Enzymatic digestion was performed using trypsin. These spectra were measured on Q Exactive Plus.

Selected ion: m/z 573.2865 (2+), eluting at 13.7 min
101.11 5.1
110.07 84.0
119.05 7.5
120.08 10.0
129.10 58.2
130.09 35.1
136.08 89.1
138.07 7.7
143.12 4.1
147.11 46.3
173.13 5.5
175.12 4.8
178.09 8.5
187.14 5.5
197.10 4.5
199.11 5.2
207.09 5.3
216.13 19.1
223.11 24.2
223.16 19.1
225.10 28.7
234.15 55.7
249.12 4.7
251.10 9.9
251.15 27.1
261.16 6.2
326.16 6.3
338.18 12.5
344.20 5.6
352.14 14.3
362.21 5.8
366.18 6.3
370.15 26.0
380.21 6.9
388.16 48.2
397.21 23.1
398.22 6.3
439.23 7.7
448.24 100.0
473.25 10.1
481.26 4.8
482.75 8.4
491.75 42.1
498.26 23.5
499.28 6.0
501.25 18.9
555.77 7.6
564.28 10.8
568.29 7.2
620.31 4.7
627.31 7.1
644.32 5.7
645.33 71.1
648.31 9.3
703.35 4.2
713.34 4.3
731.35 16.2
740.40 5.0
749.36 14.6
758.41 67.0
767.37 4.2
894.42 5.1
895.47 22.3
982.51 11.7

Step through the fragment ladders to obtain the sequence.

The precursor is at m/z 573.2865, its charge is 2+, and its neutral mass is 1144.558 Da.

Beginning at water plus a proton (19.018), read the y ions from the C-terminus:
y1 147.11: +128.09 = K
y2 234.15: +87.04 = S
y3 397.21: +163.06 = Y
y4 498.26: +101.05 = T
y5 645.33: +147.07 = F
y6 758.41: +113.08 = L/I
y7 895.47: +137.06 = H
y8 982.51: +87.04 = S
Step from the last y ion to MH+: 163.06 = Y

b series, reading in from the N-terminus, initial value a proton (1.007):
b2 251.10: +250.09 = a gap consistent with S + Y
b3 388.16: +137.06 = H
b4 501.25: +113.09 = L/I
b5 648.31: +147.06 = F
b6 749.36: +101.05 = T
From the final b ion to the full peptide (MH+, water subtracted): 378.20 = a gap, not read here

The peptide matched here is YSHLFTYSK; its mass is calculated as 1144.555 Da. These steps cannot tell L from I.

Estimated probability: 0.99
Marked peaks: 101.11 imm K, 110.07 imm H, 120.08 imm F, 129.10 y1-H2O, 130.09 y1-NH3, 136.08 imm Y, 147.11 y1, 197.10 internal-SH-CO, 207.09 internal-SH-H2O, 216.13 y2-H2O, 223.11 a2, 223.16 internal-HL-CO, 225.10 internal-SH, 234.15 y2, 249.12 internal-FT, 251.10 b2, 251.15 internal-HL, 261.16 internal-LF, 338.18 internal-SHL, 344.20 internal-LFT-H2O, 362.21 internal-LFT, 366.18 b6-H2O++, 370.15 b3-H2O, 388.16 b3, 397.21 y3, 398.22 internal-HLF, 439.23 y7-H2O++, 448.24 y7++, 473.25 a4, 482.75 y8-H2O++, 491.75 y8++, 498.26 y4, 501.25 b4, 564.28 precursor-H2O++, 627.31 y5-H2O, 645.33 y5, 648.31 b5, 731.35 b6-H2O, 740.40 y6-H2O, 749.36 b6, 758.41 y6, 894.42 b7-H2O, 895.47 y7, 982.51 y8